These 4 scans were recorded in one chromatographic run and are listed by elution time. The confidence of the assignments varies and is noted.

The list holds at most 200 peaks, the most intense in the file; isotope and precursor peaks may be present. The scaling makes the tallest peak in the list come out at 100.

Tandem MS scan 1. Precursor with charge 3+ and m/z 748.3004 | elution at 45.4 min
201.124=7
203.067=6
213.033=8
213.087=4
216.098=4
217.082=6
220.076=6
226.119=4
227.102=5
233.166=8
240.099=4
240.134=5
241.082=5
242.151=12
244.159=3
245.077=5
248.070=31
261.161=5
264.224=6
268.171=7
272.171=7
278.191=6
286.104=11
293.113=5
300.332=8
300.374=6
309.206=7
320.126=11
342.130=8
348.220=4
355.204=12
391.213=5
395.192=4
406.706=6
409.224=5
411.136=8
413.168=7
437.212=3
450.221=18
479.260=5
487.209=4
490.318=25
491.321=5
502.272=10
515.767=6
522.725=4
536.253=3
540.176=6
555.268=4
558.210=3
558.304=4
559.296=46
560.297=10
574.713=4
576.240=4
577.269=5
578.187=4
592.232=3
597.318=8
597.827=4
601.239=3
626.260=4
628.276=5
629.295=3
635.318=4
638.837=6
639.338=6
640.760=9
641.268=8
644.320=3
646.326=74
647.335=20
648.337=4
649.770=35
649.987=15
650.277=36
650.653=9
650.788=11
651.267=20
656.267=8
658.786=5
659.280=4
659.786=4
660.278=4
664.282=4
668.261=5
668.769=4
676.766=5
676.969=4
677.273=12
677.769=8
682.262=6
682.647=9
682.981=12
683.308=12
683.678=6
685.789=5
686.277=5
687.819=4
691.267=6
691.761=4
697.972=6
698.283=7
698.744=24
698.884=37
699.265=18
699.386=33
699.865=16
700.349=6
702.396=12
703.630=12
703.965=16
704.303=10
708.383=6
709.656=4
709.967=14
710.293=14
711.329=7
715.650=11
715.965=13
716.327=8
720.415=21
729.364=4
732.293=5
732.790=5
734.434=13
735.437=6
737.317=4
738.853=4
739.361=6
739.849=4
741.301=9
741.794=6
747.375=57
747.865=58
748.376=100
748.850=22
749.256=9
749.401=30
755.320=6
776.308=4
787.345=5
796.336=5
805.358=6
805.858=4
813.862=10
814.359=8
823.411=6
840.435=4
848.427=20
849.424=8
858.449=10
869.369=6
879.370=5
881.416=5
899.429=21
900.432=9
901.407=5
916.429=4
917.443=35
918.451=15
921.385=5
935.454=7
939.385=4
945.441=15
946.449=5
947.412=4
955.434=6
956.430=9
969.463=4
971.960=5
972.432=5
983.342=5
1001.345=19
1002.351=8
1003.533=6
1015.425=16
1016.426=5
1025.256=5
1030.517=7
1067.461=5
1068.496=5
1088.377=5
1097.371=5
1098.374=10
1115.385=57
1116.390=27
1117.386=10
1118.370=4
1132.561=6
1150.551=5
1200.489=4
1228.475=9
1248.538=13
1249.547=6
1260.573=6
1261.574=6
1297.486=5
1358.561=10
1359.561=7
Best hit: DSTSQHDDDNIS[+79.9663]TTSGFSSR[+6.0201] - 90%; or DSTSQHDDDNIST[+79.9663]TSGFSSR[+6.0201] - 5%
The doubt is over which residue is modified.
Error: +1.7 ppm
Explained intensity: 26%
Cleavages seen: 11 of 19
From protein: Nuclear pore complex protein Nup153 (NUP153, P49790)
Order not fixed by the main ion series: D1-S2, T3-H6, S19-R20
Matched peaks (top candidate):
203.07  b2
268.17  y2
286.10  b3-H2O
320.13  b6-NH3 2+
355.20  y3
502.27  y4
515.77  y10-H3PO4 2+
559.30  y5
560.30  y5 isotope
629.30  y6-NH3
646.33  y6
647.34  y6 isotope
648.34  y6 2nd isotope
656.27  b6
687.82  y13-H3PO4 2+
715.65  p-H3PO4 3+
729.36  y7-H2O
813.86  y15-H3PO4 2+
814.36  y15-H3PO4 2+ isotope
848.43  y8
849.42  y8 isotope
917.44  y9-H3PO4
918.45  y9-H3PO4 isotope
939.39  b18-H3PO4 2+
983.34  b9-H2O
1001.35  b9
1002.35  b9 isotope
1015.43  y9
1016.43  y9 isotope
1030.52  y10-H3PO4
1097.37  b10-H2O
1098.37  b10-NH3
1115.39  b10
1116.39  b10 isotope
1117.39  b10 2nd isotope
1228.48  b11
1297.49  b12-H3PO4

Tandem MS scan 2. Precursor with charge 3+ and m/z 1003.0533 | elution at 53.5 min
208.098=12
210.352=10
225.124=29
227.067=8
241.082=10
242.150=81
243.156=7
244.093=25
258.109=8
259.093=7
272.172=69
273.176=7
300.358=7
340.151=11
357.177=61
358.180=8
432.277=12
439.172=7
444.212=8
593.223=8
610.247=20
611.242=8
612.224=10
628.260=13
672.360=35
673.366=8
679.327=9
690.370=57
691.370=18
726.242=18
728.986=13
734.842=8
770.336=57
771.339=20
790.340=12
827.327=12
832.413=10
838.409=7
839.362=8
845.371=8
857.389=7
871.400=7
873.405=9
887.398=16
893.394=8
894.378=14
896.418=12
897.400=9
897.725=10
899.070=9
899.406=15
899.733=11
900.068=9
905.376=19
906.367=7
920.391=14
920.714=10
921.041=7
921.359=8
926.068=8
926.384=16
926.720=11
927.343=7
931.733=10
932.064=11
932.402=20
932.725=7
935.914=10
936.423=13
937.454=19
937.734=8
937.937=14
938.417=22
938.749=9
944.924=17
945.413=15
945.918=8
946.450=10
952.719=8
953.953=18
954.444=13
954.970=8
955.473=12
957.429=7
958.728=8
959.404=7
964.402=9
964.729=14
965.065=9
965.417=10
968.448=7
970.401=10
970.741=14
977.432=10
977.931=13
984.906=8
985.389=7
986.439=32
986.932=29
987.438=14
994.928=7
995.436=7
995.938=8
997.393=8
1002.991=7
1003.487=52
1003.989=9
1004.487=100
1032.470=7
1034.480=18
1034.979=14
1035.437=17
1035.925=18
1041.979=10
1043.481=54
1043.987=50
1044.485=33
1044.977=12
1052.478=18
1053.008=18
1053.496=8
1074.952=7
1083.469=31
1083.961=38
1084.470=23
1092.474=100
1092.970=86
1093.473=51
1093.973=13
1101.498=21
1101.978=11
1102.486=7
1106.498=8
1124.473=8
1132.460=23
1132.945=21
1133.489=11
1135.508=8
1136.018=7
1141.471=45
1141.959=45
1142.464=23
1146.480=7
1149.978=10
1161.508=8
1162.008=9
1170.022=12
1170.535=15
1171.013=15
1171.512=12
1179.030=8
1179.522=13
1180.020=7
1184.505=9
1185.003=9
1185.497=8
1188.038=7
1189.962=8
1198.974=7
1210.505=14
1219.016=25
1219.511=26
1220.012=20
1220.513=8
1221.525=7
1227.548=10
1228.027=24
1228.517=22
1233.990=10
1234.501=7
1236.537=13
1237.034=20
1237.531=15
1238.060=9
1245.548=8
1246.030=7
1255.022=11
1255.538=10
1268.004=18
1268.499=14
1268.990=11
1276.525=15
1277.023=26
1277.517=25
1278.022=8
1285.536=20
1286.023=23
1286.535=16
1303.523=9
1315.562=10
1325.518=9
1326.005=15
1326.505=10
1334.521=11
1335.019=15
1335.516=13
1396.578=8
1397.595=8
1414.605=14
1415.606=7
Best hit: LQDSS[+79.9663]DPDTGSEEEGSSRLS[+79.9663]PPHS[+79.9663]PR - 35%; or LQDS[+79.9663]SDPDTGSEEEGSSRLS[+79.9663]PPHS[+79.9663]PR - 30%; or LQDSS[+79.9663]DPDTGS[+79.9663]EEEGSSRLSPPHS[+79.9663]PR - 10%; or LQDS[+79.9663]SDPDTGS[+79.9663]EEEGSSRLSPPHS[+79.9663]PR - 5%
The doubt is over which residue is modified.
Matched peaks (top candidate):
225.12  b2-NH3
241.08  internal EE-H2O
242.15  b2
243.16  b2 isotope
244.09  internal QD
259.09  internal EE
272.17  y2
273.18  y2 isotope
340.15  b3-NH3
357.18  b3
358.18  b3 isotope
439.17  y3
444.21  b4
628.26  b6-H3PO4
672.36  y6-H3PO4
673.37  y6-H3PO4 isotope
726.24  b6
734.84  y13-H3PO4 2+
770.34  y6
771.34  y6 isotope
839.36  y7-H3PO4
935.91  y17-H3PO4 2+
936.42  y17-H3PO4 2+ isotope
970.40  p-H3PO4 3+
970.74  p-H3PO4 3+ isotope
984.91  y17 2+
986.44  y18-H3PO4 2+
986.93  y18-H3PO4 2+ isotope
987.44  y18-H3PO4 2+ 2nd isotope
997.39  p-NH3 3+
1035.44  y18 2+
1035.93  b19 2+
1092.47  y20-H3PO4 2+
1092.97  y20-H3PO4 2+ isotope
1093.47  y20-H3PO4 2+ 2nd isotope
1093.97  y20-H3PO4 2+ 3rd isotope
1132.46  y20-H2O 2+
1132.95  y20-NH3 2+
1141.47  y20 2+
1149.98  y21-H3PO4 2+
1189.96  y21-H2O 2+
1198.97  y21 2+
1276.53  y10-NH3
1334.52  y24-H3PO4 2+
1335.02  y24-H3PO4 2+ isotope
1335.52  y24-H3PO4 2+ 2nd isotope

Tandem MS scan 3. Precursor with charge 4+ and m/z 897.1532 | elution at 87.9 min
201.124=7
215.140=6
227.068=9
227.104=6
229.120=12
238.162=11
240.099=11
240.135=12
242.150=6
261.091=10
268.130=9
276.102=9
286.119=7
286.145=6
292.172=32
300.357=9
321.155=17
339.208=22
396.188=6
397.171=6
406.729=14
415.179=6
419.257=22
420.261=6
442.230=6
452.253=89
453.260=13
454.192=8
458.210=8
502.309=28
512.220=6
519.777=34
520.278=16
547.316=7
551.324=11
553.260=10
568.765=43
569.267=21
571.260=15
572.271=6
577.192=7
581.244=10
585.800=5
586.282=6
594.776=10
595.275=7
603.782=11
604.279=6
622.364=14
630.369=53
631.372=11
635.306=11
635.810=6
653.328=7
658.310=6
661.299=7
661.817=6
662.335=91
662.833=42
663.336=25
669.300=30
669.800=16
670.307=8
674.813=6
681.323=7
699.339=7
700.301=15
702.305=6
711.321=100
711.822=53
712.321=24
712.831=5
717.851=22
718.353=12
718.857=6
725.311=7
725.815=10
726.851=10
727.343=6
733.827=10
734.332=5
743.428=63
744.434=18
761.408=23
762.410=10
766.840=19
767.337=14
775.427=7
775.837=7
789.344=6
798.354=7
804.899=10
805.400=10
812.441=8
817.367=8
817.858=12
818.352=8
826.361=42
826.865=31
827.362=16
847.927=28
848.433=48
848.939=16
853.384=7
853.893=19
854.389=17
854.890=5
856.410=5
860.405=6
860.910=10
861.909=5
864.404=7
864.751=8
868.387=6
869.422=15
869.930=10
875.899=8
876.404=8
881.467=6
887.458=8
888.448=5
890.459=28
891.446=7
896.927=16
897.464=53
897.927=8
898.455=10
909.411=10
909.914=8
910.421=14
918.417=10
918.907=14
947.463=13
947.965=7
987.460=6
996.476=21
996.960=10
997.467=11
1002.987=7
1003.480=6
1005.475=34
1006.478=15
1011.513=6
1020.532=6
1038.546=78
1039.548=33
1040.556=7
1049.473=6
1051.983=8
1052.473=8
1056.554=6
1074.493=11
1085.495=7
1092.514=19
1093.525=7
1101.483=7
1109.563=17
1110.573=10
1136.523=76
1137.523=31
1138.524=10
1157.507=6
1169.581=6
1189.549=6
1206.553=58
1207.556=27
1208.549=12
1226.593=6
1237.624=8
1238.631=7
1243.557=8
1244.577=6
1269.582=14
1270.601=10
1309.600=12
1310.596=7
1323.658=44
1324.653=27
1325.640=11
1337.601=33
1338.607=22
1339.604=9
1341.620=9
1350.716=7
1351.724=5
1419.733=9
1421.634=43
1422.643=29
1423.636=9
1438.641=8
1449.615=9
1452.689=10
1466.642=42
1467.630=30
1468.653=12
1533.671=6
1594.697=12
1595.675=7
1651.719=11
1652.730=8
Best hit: R[+6.0201]EPLQMEDSNMEQGVEGVEPGMPES[+79.9663]PGHLTGR[+6.0201] - 99%
Error: +1.8 ppm
Explained intensity: 66%
Cleavages seen: 21 of 31
From protein: Bromo adjacent homology domain-containing 1 protein (BAHD1, Q8TBE0)
Order not fixed by the main ion series: R1-E2, P3-L4, G17-V18, P20-M22, P23-E24, P26-L29, G31-R32
Matched peaks:
201.12  internal VE-CO
215.14  internal LT
227.10  internal EP
229.12  internal VE
238.16  y2
242.15  internal LQ
261.09  internal ME
292.17  b2
339.21  y3
406.73  y8-H3PO4 2+
502.31  b4
512.22  internal PGMPE
519.78  y10-H3PO4 2+
520.28  y10-H3PO4 2+ isotope
568.77  y10 2+
569.27  y10 2+ isotope
594.78  b10-H2O 2+
595.28  b10-H2O 2+ isotope
603.78  b10 2+
604.28  b10 2+ isotope
630.37  b5
631.37  b5 isotope
662.34  y13-H3PO4 2+
662.83  y13-H3PO4 2+ isotope
663.34  y13-H3PO4 2+ 2nd isotope
669.30  b11 2+
669.80  b11 2+ isotope
670.31  b11 2+ 2nd isotope
711.32  y13 2+
711.82  y13 2+ isotope
712.32  y13 2+ 2nd isotope
725.31  b12-NH3 2+
725.82  b12-NH3 2+ isotope
726.85  y14-H3PO4 2+
733.83  b12 2+
734.33  b12 2+ isotope
743.43  y7
744.43  y7 isotope
761.41  b6
762.41  b6 isotope
766.84  y14-H2O 2+
767.34  y14-H2O 2+ isotope
775.84  y14 2+
789.34  b13-NH3 2+
804.90  y16-H3PO4 2+
805.40  y16-H3PO4 2+ isotope
812.44  y8-H3PO4
817.37  b14-H2O 2+
817.86  b14-NH3 2+
826.36  b14 2+
826.87  b14 2+ isotope
827.36  b14 2+ 2nd isotope
853.89  y16 2+
854.39  y16 2+ isotope
854.89  y16 2+ 2nd isotope
869.42  y17-H3PO4 2+
869.93  y17-H3PO4 2+ isotope
875.90  b15 2+
876.40  b15 2+ isotope
890.46  b7
909.41  y17-H2O 2+
909.91  y17-H2O 2+ isotope
910.42  y8
918.42  y17 2+
947.46  y19-H3PO4 2+
947.97  y19-H3PO4 2+ isotope
987.46  b8-H2O
1005.48  b8
1006.48  b8 isotope
1038.55  y10-H3PO4
1039.55  y10-H3PO4 isotope
1040.56  y10-H3PO4 2nd isotope
1051.98  y20-NH3 2+
1074.49  b9-H2O
1092.51  b9
1093.53  b9 isotope
1136.52  y10
1137.52  y10 isotope
1138.52  y10 2nd isotope
1169.58  y11-H3PO4
1206.55  b10
1207.56  b10 isotope
1208.55  b10 2nd isotope
1226.59  y12-H3PO4
1309.60  a11
1310.60  a11 isotope
1323.66  y13-H3PO4
1324.65  y13-H3PO4 isotope
1337.60  b11
1338.61  b11 isotope
1339.60  b11 2nd isotope
1421.63  y13
1422.64  y13 isotope
1423.64  y13 2nd isotope
1438.64  a12
1449.62  b12-NH3
1452.69  y14-H3PO4
1466.64  b12
1533.67  y14-NH3
1594.70  b13
1651.72  b14
1652.73  b14 isotope

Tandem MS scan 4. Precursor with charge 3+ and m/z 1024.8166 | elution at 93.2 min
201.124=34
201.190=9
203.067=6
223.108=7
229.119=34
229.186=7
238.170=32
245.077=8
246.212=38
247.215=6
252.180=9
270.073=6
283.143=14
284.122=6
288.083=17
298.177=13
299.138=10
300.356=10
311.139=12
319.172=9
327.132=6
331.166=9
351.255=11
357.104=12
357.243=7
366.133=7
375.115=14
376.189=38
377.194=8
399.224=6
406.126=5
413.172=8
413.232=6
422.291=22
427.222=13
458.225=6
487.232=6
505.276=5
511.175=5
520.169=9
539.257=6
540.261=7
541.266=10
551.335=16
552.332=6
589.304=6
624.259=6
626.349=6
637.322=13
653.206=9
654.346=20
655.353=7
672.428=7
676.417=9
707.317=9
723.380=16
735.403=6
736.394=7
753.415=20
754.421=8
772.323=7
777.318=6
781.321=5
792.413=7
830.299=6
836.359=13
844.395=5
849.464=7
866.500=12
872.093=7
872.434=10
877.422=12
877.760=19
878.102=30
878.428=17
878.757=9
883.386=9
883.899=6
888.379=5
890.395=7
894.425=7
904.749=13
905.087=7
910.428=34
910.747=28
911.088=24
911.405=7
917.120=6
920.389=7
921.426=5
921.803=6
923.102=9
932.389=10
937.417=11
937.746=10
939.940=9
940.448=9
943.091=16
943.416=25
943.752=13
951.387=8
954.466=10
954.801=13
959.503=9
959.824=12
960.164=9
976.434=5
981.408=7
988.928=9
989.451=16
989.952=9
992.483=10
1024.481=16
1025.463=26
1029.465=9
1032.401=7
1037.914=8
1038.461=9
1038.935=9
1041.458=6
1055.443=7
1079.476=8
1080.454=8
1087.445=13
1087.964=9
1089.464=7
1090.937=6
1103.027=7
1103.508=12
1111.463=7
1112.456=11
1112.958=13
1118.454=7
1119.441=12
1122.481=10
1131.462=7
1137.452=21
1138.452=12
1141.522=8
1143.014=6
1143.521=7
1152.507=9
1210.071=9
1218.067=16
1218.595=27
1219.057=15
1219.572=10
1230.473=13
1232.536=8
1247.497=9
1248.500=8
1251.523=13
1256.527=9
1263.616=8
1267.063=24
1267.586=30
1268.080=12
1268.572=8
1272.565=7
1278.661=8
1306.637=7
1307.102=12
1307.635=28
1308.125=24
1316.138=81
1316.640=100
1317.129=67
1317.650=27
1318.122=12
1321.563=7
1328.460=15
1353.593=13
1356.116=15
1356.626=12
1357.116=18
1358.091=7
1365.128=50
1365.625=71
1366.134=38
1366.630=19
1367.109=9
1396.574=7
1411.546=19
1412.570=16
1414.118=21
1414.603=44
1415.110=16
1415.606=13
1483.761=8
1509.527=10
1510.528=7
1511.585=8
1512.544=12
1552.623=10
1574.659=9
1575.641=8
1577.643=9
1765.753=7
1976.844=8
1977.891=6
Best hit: IK[+4.0251]PVTENLVLSSHTGFC[+57.0215]QS[+79.9663]S[+79.9663]GDEALSK[+4.0251] - 75%; or IK[+4.0251]PVTENLVLSSHT[+79.9663]GFC[+57.0215]QS[+79.9663]SGDEALSK[+4.0251] - 5%
The doubt is over which residue is modified.
Matched peaks (top candidate):
229.19  b2-NH3
238.17  y2
246.21  b2
247.22  b2 isotope
298.18  internal PVT
351.26  y3
422.29  y4
427.22  internal PVTE
458.23  internal TENL
541.27  internal PVTEN
551.34  y5
654.35  internal PVTENL
655.35  internal PVTENL isotope
672.43  b6
723.38  y7
792.41  y8-H3PO4
932.39  y17-H3PO4 2+
988.93  y18-H3PO4 2+
1037.91  y18 2+
1038.46  y19-H3PO4 2+
1087.45  y19 2+
1247.50  y11-H3PO4
1248.50  y11-H3PO4 isotope
1256.53  y22-H2O 2+
1267.06  y23-H3PO4 2+
1365.13  y25-H3PO4 2+
1365.63  y25-H3PO4 2+ isotope
1366.13  y25-H3PO4 2+ 2nd isotope
1366.63  y25-H3PO4 2+ 3rd isotope
1414.12  y25 2+
1552.62  y14-H3PO4
1976.84  y18-H3PO4

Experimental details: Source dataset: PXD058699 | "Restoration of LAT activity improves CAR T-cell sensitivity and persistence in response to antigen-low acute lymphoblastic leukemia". The sample originates from Homo sapiens. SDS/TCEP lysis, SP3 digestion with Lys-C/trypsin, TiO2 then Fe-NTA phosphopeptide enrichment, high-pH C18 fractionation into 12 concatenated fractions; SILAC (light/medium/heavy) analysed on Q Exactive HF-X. Cleaved with trypsin. Fragmentation by HCD; spectra measured on Q Exactive HF-X.